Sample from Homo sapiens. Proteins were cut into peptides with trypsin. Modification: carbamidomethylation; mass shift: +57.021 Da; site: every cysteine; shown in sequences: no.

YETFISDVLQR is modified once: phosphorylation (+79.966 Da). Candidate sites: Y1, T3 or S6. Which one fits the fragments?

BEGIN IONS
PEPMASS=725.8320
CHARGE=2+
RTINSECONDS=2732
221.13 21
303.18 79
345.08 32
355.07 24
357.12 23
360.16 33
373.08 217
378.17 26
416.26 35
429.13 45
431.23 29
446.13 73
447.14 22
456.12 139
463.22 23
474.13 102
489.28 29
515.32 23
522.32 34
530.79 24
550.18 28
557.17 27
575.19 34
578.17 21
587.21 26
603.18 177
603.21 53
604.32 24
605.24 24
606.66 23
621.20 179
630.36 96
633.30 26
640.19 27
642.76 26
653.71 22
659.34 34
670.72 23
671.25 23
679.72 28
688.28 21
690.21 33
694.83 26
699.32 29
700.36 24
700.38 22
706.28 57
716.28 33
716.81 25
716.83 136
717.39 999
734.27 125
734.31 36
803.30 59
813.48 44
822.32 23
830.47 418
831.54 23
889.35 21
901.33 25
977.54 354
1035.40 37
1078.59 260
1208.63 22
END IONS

The modification sits at Y1, so the peptide is Y[Phospho]ETFISDVLQR. Compatible with b2 at 373.08, y10++ at 604.32 and y9 at 1078.59: Y1. Not compatible: T3. Y1 fits y6 at 717.39, y7 at 830.47 and y8 at 977.54; the alternative, S6, fails to.

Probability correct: 99%
Peak assignments: y2 = 303.18, a2 = 345.08, b2-H2O = 355.07, int. ETF-H2O = 360.16, b2 = 373.08, int. ETF = 378.17, y3 = 416.26, a3 = 446.13, b3-H2O = 456.12, int. FISD = 463.22, b3 = 474.13, y8++ = 489.28, y4 = 515.32, y9-H2O++ = 530.79, b4-H2O = 603.18, y10++ = 604.32, b4 = 621.20, y5 = 630.36, y6-NH3 = 700.36, a5 = 706.28, b5-H2O = 716.28, precursor-H2O++ = 716.83, y6 = 717.39, b5 = 734.27, b6-H2O = 803.30, y7 = 830.47, y8 = 977.54, b8 = 1035.40, y9 = 1078.59